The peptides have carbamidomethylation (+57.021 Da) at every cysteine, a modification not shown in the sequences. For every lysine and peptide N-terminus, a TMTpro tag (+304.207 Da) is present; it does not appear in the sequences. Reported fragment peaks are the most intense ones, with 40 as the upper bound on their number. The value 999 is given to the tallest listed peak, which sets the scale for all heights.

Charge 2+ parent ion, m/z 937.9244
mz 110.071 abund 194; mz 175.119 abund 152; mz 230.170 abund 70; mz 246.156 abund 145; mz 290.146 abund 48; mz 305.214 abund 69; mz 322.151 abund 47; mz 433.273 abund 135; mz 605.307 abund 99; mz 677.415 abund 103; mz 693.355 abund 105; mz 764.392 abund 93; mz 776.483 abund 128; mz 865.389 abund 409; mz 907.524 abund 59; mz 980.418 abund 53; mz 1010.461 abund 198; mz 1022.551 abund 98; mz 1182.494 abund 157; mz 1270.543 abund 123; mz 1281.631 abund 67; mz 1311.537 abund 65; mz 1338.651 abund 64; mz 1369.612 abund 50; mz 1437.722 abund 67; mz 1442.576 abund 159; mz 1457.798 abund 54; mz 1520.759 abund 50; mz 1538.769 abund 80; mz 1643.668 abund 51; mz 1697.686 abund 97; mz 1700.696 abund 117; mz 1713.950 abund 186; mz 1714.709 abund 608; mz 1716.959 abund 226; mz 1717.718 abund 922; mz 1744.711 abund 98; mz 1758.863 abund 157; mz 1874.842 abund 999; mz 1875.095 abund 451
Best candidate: QMEAMDMEVMEAR
Reliability: confident
Competing matches: none in contention
Mods: only the fixed ones
Precursor mass error: -1.3 ppm
Protein match: Unconventional myosin-XVIIIa (Myo18a, D3ZFD0)
Location: 1329-1341
Taxon: Rattus norvegicus
Marked peaks: 175.119 -> y1 | 246.156 -> y2 | 305.214 -> intact tag | 433.273 -> b1 | 605.307 -> y5 | 693.355 -> b3 | 764.392 -> b4 | 865.389 -> y7 | 980.418 -> y8 | 1010.461 -> b6 | 1182.494 -> y10 | 1270.543 -> b8 | 1311.537 -> y11 | 1369.612 -> b9 | 1442.576 -> y12 | 1874.842 -> precursor

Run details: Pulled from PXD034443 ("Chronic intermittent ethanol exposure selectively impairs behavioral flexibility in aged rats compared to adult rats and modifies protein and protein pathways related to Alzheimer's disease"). Source species: Rattus norvegicus. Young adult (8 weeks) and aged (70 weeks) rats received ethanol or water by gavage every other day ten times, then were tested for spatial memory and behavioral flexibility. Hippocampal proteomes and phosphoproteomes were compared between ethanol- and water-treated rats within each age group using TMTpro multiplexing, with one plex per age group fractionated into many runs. Recorded for this sample: material: hippocampus; time: aged (70 weeks old at start); tmt mix: ethanol gavage and water gavage rats; fraction: 11. The digest was prepared with trypsin. Run on Q Exactive HF.